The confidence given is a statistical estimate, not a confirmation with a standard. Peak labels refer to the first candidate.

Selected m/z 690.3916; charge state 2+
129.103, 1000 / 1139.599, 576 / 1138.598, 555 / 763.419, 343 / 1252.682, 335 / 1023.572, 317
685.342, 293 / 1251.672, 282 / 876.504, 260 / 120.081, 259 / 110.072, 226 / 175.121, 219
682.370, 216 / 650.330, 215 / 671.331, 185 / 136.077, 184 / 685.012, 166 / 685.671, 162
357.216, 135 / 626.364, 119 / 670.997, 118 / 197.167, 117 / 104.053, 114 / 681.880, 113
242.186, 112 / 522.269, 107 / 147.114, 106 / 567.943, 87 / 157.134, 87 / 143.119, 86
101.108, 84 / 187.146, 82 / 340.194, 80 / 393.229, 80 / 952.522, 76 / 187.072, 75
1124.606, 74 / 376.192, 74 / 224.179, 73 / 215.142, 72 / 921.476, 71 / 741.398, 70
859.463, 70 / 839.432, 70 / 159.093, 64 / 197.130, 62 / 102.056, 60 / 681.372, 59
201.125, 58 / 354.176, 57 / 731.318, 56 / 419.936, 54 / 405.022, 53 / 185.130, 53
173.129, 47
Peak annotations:
m/z 175.121: y1
m/z 393.229: y3
m/z 522.269: y4
m/z 650.330: y5
m/z 763.419: y6
m/z 876.504: y7
m/z 1023.572: y8
m/z 1138.598: y9
m/z 1251.672: y10
m/z 242.186: b2
m/z 357.216: b3
m/z 859.463: y7-NH3
m/z 224.179: b2-H2O
m/z 340.194: b3-NH3
m/z 101.108: a1
m/z 681.880: precursor-NH3++
m/z 376.192: internal LDF
m/z 102.056: immonium E
m/z 120.081: immonium F
m/z 1139.599: y9 13C
m/z 1252.682: y10 13C
Peptide call: KLDFLIQEAFR
Confidence in the match: 99%
Theoretical neutral mass: 1378.7609 Da
Explained intensity: 50%
From protein: YicC family protein (C3Y92_05495, A0A4P6HIS1)
Protein positions: 247-257

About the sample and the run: Sample details: material: cells; genotype: wild type; treatment: electron donor: methanol; dose: 20 mM; medium: sulfate basal medium with cobalt and vitamin B12; time: mid-exponential phase. Digestion was done with trypsin. Fragmentation by HCD; spectra measured on Orbitrap Exploris 480.